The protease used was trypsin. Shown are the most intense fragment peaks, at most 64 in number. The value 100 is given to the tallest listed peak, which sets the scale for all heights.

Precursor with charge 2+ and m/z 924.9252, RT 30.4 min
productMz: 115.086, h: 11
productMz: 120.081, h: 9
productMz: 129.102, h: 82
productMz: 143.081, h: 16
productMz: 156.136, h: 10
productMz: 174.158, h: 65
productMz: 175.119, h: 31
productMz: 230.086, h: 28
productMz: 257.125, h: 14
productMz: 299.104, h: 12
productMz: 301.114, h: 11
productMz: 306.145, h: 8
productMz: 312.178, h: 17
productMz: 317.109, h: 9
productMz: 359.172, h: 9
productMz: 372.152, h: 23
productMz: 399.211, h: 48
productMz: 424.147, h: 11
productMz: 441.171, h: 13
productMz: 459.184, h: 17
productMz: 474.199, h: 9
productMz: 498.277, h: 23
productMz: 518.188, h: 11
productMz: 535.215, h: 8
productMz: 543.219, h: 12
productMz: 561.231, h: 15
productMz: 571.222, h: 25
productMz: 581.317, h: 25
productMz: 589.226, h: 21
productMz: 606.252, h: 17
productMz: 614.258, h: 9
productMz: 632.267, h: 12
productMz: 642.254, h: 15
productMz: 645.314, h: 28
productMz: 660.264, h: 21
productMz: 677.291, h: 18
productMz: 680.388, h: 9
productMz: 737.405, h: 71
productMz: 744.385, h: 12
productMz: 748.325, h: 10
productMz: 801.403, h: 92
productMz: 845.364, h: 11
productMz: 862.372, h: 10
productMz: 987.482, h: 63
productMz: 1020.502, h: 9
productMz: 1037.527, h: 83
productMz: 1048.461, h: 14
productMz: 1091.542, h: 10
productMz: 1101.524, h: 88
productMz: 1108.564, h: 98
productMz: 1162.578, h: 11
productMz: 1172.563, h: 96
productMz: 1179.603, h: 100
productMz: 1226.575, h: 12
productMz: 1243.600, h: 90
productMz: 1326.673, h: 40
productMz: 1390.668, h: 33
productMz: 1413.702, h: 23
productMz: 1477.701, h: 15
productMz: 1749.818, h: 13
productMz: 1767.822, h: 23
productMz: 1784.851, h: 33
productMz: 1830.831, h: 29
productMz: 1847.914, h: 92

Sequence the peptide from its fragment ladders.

Precursor m/z = 924.9252, charge = 2+, neutral mass = 1847.836 Da.

y ions: C-terminus first, starting mass water plus a proton (19.018):
y1 175.119: +156.101 = R
y2 312.178: +137.059 = H
y3 399.211: +87.033 = S
y4 498.277: +99.066 = V
y5 645.314: +147.037 = M(+15.99)
y6 744.385: +99.071 = V
y7 801.403: +57.018 = G
y8 987.482: +186.079 = W
y9 1101.524: +114.042 = N
y10 1172.563: +71.039 = A
y11 1243.600: +71.037 = A
y12 1390.668: +147.068 = F
y13 1477.701: +87.033 = S
How far from the last y ion to MH+? 371.14 = a gap (residues unknown)

b ions in order from the N-terminus, measured from a proton (1.007):
b2 143.081: +142.074 = a gap consistent with A + A
b3 257.125: +114.044 = N
b4 372.152: +115.027 = D
b5 459.184: +87.032 = S
b6 606.252: +147.068 = F
b7 677.291: +71.039 = A
b8 748.325: +71.034 = A
b9 862.372: +114.047 = N

Combined: [gap 142.074]NDSFAANWGVM(ox)VSHR. These steps give only the mass of each gap.

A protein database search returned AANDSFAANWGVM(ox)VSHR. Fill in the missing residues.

- AA: calculated 142.074, observed 142.074
Its calculated mass is 1847.837 Da, and the precursor gives 1847.836.

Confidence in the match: 99%
Assigned peaks: 115.086 is a2 | 120.081 is Imm-F | 143.081 is b2 | 175.119 is y1 | 257.125 is b3 | 301.114 is internal AND | 306.145 is internal SFA | 312.178 is y2 | 317.109 is internal NDS | 372.152 is b4 | 399.211 is y3 | 441.171 is b5-H2O | 459.184 is b5 | 498.277 is y4 | 581.317 is y5-CH4SO | 589.226 is b6-NH3 | 606.252 is b6 | 645.314 is y5 | 660.264 is b7-NH3 | 677.291 is b7 | 680.388 is y6-CH4SO | 737.405 is y7-CH4SO | 744.385 is y6 | 748.325 is b8 | 801.403 is y7 | 862.372 is b9 | 987.482 is y8 | 1037.527 is y9-CH4SO | 1101.524 is y9 | 1108.564 is y10-CH4SO | 1172.563 is y10 | 1179.603 is y11-CH4SO | 1226.575 is y11-NH3 | 1243.600 is y11 | 1326.673 is y12-CH4SO | 1390.668 is y12 | 1413.702 is y13-CH4SO | 1477.701 is y13